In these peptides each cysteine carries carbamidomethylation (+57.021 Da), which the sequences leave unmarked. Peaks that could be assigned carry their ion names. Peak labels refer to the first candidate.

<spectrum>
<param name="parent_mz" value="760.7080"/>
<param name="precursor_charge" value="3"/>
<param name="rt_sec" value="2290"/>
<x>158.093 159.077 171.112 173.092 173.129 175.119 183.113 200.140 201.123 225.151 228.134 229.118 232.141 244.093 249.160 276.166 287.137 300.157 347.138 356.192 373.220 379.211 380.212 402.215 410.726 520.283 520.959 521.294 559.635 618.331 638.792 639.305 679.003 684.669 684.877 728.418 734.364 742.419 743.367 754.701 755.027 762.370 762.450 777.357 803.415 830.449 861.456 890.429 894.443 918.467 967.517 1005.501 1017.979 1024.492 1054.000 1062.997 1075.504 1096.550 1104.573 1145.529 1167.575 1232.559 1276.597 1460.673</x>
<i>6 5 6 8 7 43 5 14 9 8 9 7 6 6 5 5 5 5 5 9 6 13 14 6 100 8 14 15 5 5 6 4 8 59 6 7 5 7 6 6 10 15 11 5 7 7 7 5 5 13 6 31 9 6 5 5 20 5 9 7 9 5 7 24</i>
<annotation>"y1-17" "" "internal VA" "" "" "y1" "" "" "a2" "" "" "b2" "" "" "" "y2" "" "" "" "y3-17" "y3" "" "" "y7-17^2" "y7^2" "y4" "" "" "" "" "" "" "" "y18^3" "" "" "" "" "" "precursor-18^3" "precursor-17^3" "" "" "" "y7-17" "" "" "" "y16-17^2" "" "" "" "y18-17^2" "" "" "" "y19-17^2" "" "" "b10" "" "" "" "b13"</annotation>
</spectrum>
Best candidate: LDSCEDRVAVLSDGSRFPTR
Posterior probability: 0.90
Modified residues: only the fixed ones; Formula: C94H154N30O34S; Precursor error: +2.5 ppm; Matched intensity: 50%; Bond coverage: 7 of 19; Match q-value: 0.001; From protein: NAD(P)/FAD-dependent oxidoreductase (OGH68_17245, A0ABY6IB34); Position in protein: 262-281; Observed mass: 2279.102 Da; Residues the ladder does not order: L1-D2, S3-V10, L11-D13, G14-R16

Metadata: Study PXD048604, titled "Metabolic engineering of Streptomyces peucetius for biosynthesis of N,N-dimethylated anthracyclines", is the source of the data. The sample was taken from Streptomyces peucetius subsp. caesius. The peptides result from digestion with trypsin. Mass spectrometer Q Exactive HF, fragmentation HCD.